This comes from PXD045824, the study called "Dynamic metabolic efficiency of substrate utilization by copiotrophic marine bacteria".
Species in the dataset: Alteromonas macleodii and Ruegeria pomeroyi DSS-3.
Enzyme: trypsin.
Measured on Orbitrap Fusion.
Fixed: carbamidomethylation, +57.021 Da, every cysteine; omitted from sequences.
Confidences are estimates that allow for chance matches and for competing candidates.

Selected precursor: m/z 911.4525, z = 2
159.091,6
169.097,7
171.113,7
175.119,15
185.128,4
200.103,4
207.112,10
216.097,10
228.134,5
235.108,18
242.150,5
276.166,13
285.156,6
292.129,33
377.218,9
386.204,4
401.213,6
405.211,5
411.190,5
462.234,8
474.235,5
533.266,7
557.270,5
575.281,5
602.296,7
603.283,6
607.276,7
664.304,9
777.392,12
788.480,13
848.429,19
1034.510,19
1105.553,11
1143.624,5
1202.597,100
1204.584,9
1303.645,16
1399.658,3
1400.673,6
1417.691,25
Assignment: YAGLNTPAWALMAGETR (prob. 99%)
Modifications: none
Elemental formula: C81H124N22O24S
Calculated monoisotopic mass: 1820.8880 Da
Error: +1.4 ppm
Explained intensity: 84%
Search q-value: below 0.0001
Protein match: Non-ribosomal peptide synthetase (SPO0847, Q5LV55)
Precursor neutral mass: 1820.890 Da
Residues the ladder does not order: Y1-A2
Annotation:
- 159.091: Imm-W
- 169.097: PA internal
- 171.113: GL internal
- 175.119: y1
- 185.128: AL internal
- 207.112: a2
- 216.097: NT internal
- 228.134: LN internal
- 235.108: b2
- 242.150: AGL internal
- 276.166: y2
- 285.156: GLN internal
- 292.129: b3
- 377.218: a4
- 386.204: GLNT internal
- 405.211: b4
- 462.234: y4
- 533.266: y5
- 602.296: b6-18
- 664.304: y6
- 777.392: y7
- 848.429: y8
- 1034.510: y9
- 1105.553: y10
- 1202.597: y11
- 1303.645: y12
- 1400.673: b14-17
- 1417.691: b14